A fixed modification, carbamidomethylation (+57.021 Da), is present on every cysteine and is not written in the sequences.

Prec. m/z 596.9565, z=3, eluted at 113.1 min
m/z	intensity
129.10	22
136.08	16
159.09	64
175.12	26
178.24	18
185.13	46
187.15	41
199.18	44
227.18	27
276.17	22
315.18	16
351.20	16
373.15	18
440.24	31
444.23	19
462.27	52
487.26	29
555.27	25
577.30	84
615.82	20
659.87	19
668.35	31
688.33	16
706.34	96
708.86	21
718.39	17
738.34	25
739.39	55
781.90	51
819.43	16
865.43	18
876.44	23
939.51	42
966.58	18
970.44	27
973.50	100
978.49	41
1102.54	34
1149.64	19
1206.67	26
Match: ADWWKEPGLEDSVTR
How sure: 99%
Modified residues: none; Theoretical neutral mass: 1787.8479 Da; Share of listed intensity explained: 51%; Backbone bonds with an ion: 11 of 14; Taxon: Caenorhabditis elegans; Order taken from the database: A1-W3, S12-V13
Fragment matches:
159.09,Imm-W
175.12,y1
276.17,y2
315.18,WK internal
373.15,b3
444.23,WKE internal
462.27,y4
487.26,y9++
577.30,y5
615.82,y11++
688.33,y6-H2O
706.34,y6
708.86,y12++
819.43,y7
876.44,y8
970.44,b8
973.50,y9
1102.54,y10
Apparently also in the isolation window: IAVATQGPISIAIDAGHR/3 at m/z 597.34, with b2 185.13, y4 440.24, y5 555.27, y6 668.35, y7 739.39, y9 939.51, y11 1149.64, y12 1206.67

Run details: Species: Caenorhabditis elegans. Recorded for this sample: material: whole body; genotype: wild type; treatment: Pseudomonas lurida MYb11; time: 12 h post L4 (young adult); medium: peptone-free medium plates. enzyme=trypsin. Precursors were fragmented using HCD; instrument: Orbitrap Fusion Lumos.